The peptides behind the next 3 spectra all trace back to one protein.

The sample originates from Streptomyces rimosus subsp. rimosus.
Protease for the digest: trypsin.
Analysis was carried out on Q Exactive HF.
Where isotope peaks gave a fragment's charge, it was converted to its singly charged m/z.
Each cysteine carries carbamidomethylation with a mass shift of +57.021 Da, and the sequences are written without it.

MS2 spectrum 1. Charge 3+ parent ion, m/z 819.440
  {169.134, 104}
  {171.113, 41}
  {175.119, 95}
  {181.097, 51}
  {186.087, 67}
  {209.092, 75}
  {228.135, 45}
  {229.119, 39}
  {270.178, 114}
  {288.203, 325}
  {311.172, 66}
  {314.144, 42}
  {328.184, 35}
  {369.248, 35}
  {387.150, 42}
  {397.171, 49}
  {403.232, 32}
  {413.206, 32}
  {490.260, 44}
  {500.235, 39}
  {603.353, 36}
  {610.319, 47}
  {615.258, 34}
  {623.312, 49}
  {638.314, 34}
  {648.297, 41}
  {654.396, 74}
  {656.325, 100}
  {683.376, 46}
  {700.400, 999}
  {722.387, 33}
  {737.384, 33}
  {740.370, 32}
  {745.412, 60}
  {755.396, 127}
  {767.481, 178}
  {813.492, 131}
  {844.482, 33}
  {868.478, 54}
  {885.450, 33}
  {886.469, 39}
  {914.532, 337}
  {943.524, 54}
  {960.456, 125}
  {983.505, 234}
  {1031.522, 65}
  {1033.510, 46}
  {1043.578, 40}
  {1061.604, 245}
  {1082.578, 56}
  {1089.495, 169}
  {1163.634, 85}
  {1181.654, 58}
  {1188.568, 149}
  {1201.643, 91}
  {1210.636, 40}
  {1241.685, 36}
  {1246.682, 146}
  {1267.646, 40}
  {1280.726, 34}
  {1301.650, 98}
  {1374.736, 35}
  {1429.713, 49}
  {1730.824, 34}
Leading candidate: IGVVDGDVLDVQGQFTIPLSDLR
ID confidence: very strong
Annotated peaks:
  {169.134, 104} (unassigned)
  {171.113, 41} (b2)
  {175.119, 95} (y1)
  {181.097, 51} (unassigned)
  {186.087, 67} (int(QG))
  {209.092, 75} (unassigned)
  {228.135, 45} (int(VQ))
  {229.119, 39} (int(LD))
  {270.178, 114} (b3)
  {288.203, 325} (y2)
  {311.172, 66} (unassigned)
  {314.144, 42} (int(QGQ))
  {328.184, 35} (unassigned)
  {369.248, 35} (b4)
  {387.150, 42} (int(VDGD))
  {397.171, 49} (unassigned)
  {403.232, 32} (y3)
  {413.206, 32} (int(PLSD))
  {490.260, 44} (y4)
  {500.235, 39} (unassigned)
  {603.353, 36} (y5)
  {610.319, 47} (unassigned)
  {615.258, 34} (unassigned)
  {623.312, 49} (unassigned)
  {638.314, 34} (b7-H2O)
  {648.297, 41} (unassigned)
  {654.396, 74} (unassigned)
  {656.325, 100} (b7)
  {683.376, 46} (y6-NH3)
  {700.400, 999} (y6)
  {722.387, 33} (unassigned)
  {737.384, 33} (b8-H2O)
  {740.370, 32} (unassigned)
  {745.412, 60} (unassigned)
  {755.396, 127} (b8)
  {767.481, 178} (unassigned)
  {813.492, 131} (y7)
  {844.482, 33} (unassigned)
  {868.478, 54} (b9)
  {885.450, 33} (unassigned)
  {886.469, 39} (unassigned)
  {914.532, 337} (y8)
  {943.524, 54} (unassigned)
  {960.456, 125} (unassigned)
  {983.505, 234} (b10)
  {1031.522, 65} (unassigned)
  {1033.510, 46} (unassigned)
  {1043.578, 40} (y9-H2O)
  {1061.604, 245} (y9)
  {1082.578, 56} (b11)
  {1089.495, 169} (unassigned)
  {1163.634, 85} (unassigned)
  {1181.654, 58} (unassigned)
  {1188.568, 149} (unassigned)
  {1201.643, 91} (unassigned)
  {1210.636, 40} (b12)
  {1241.685, 36} (unassigned)
  {1246.682, 146} (y11)
  {1267.646, 40} (b13)
  {1280.726, 34} (unassigned)
  {1301.650, 98} (unassigned)
  {1374.736, 35} (y12)
  {1429.713, 49} (unassigned)
  {1730.824, 34} (unassigned)

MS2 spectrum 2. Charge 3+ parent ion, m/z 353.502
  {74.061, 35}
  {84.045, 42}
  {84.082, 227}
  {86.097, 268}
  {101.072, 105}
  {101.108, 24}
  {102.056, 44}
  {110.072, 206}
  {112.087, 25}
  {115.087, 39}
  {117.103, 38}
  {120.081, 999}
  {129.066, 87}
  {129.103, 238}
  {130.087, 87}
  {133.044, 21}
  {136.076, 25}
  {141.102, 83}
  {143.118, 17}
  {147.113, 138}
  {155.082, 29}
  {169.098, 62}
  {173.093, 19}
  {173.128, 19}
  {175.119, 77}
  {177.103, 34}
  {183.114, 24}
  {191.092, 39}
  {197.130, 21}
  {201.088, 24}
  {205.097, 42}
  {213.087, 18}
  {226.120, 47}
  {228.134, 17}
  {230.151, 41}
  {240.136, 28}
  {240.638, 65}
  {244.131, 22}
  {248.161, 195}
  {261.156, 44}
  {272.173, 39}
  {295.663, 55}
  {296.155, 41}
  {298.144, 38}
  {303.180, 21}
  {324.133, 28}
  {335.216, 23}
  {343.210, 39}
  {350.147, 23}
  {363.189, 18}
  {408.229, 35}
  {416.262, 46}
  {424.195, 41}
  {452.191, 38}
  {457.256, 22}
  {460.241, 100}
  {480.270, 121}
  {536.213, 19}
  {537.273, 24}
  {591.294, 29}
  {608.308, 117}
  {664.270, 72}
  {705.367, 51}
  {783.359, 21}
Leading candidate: FGAADHPDTK
ID confidence: very strong
Annotated peaks:
  {74.061, 35} (y1^2+)
  {84.045, 42} (unassigned)
  {84.082, 227} (Imm-K-NH3)
  {86.097, 268} (unassigned)
  {101.072, 105} (int(GA-CO))
  {101.108, 24} (Imm-K)
  {102.056, 44} (unassigned)
  {110.072, 206} (Imm-H)
  {112.087, 25} (unassigned)
  {115.087, 39} (unassigned)
  {117.103, 38} (unassigned)
  {120.081, 999} (Imm-F)
  {129.066, 87} (int(GA))
  {129.103, 238} (y1-H2O)
  {130.087, 87} (y1-NH3)
  {133.044, 21} (unassigned)
  {136.076, 25} (unassigned)
  {141.102, 83} (unassigned)
  {143.118, 17} (unassigned)
  {147.113, 138} (y1)
  {155.082, 29} (unassigned)
  {169.098, 62} (unassigned)
  {173.093, 19} (y3-H2O^2+)
  {173.128, 19} (unassigned)
  {175.119, 77} (unassigned)
  {177.103, 34} (a2)
  {183.114, 24} (unassigned)
  {191.092, 39} (unassigned)
  {197.130, 21} (unassigned)
  {201.088, 24} (unassigned)
  {205.097, 42} (b2)
  {213.087, 18} (int(PD))
  {226.120, 47} (unassigned)
  {228.134, 17} (unassigned)
  {230.151, 41} (y2-H2O)
  {240.136, 28} (unassigned)
  {240.638, 65} (unassigned)
  {244.131, 22} (unassigned)
  {248.161, 195} (y2)
  {261.156, 44} (unassigned)
  {272.173, 39} (unassigned)
  {295.663, 55} (unassigned)
  {296.155, 41} (unassigned)
  {298.144, 38} (unassigned)
  {303.180, 21} (unassigned)
  {324.133, 28} (int(ADH))
  {335.216, 23} (unassigned)
  {343.210, 39} (unassigned)
  {350.147, 23} (int(DHP))
  {363.189, 18} (y3)
  {408.229, 35} (unassigned)
  {416.262, 46} (unassigned)
  {424.195, 41} (unassigned)
  {452.191, 38} (unassigned)
  {457.256, 22} (unassigned)
  {460.241, 100} (y4)
  {480.270, 121} (unassigned)
  {536.213, 19} (unassigned)
  {537.273, 24} (unassigned)
  {591.294, 29} (unassigned)
  {608.308, 117} (unassigned)
  {664.270, 72} (unassigned)
  {705.367, 51} (unassigned)
  {783.359, 21} (y7)

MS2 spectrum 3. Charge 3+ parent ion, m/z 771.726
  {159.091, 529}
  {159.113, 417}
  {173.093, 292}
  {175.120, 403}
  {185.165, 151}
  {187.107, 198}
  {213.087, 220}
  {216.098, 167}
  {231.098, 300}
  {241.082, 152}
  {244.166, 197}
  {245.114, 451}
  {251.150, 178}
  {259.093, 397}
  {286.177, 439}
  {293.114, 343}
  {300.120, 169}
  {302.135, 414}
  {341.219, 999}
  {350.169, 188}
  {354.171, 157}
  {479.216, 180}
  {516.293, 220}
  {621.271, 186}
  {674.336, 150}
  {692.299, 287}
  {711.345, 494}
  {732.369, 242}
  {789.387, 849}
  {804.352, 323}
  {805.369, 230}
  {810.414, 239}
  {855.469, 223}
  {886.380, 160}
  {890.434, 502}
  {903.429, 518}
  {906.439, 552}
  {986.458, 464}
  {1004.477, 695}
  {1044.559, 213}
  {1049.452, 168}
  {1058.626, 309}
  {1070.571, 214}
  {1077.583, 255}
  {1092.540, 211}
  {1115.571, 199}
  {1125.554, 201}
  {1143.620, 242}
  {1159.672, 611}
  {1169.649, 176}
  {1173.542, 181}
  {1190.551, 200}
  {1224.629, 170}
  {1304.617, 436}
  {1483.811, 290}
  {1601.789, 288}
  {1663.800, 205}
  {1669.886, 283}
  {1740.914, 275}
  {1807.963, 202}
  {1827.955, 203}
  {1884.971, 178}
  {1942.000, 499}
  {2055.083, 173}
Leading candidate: EELGGSAWSQVVHDHLGGLPPK
ID confidence: very strong
Annotated peaks:
  {159.091, 529} (Imm-W)
  {159.113, 417} (unassigned)
  {173.093, 292} (unassigned)
  {175.120, 403} (unassigned)
  {185.165, 151} (unassigned)
  {187.107, 198} (unassigned)
  {213.087, 220} (unassigned)
  {216.098, 167} (int(GSA))
  {231.098, 300} (a2)
  {241.082, 152} (b2-H2O)
  {244.166, 197} (y2)
  {245.114, 451} (unassigned)
  {251.150, 178} (unassigned)
  {259.093, 397} (b2)
  {286.177, 439} (unassigned)
  {293.114, 343} (unassigned)
  {300.120, 169} (unassigned)
  {302.135, 414} (unassigned)
  {341.219, 999} (y3)
  {350.169, 188} (unassigned)
  {354.171, 157} (unassigned)
  {479.216, 180} (unassigned)
  {516.293, 220} (unassigned)
  {621.271, 186} (unassigned)
  {674.336, 150} (unassigned)
  {692.299, 287} (unassigned)
  {711.345, 494} (unassigned)
  {732.369, 242} (unassigned)
  {789.387, 849} (unassigned)
  {804.352, 323} (unassigned)
  {805.369, 230} (unassigned)
  {810.414, 239} (unassigned)
  {855.469, 223} (unassigned)
  {886.380, 160} (unassigned)
  {890.434, 502} (unassigned)
  {903.429, 518} (unassigned)
  {906.439, 552} (unassigned)
  {986.458, 464} (unassigned)
  {1004.477, 695} (unassigned)
  {1044.559, 213} (unassigned)
  {1049.452, 168} (unassigned)
  {1058.626, 309} (unassigned)
  {1070.571, 214} (y10)
  {1077.583, 255} (unassigned)
  {1092.540, 211} (unassigned)
  {1115.571, 199} (unassigned)
  {1125.554, 201} (unassigned)
  {1143.620, 242} (unassigned)
  {1159.672, 611} (unassigned)
  {1169.649, 176} (y11)
  {1173.542, 181} (unassigned)
  {1190.551, 200} (unassigned)
  {1224.629, 170} (unassigned)
  {1304.617, 436} (unassigned)
  {1483.811, 290} (y14)
  {1601.789, 288} (unassigned)
  {1663.800, 205} (unassigned)
  {1669.886, 283} (y15)
  {1740.914, 275} (y16)
  {1807.963, 202} (unassigned)
  {1827.955, 203} (y17)
  {1884.971, 178} (y18)
  {1942.000, 499} (y19)
  {2055.083, 173} (y20)

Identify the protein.
Phosphoribosylformylglycinamidine synthase subunit PurL (purL, A0ABY3Z3V4).

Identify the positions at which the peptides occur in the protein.
FGAADHPDTK (143-152), EELGGSAWSQVVHDHLGGLPPK (598-619), IGVVDGDVLDVQGQFTIPLSDLR (715-737).

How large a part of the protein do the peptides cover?
55 of 749 amino acid residues (7%).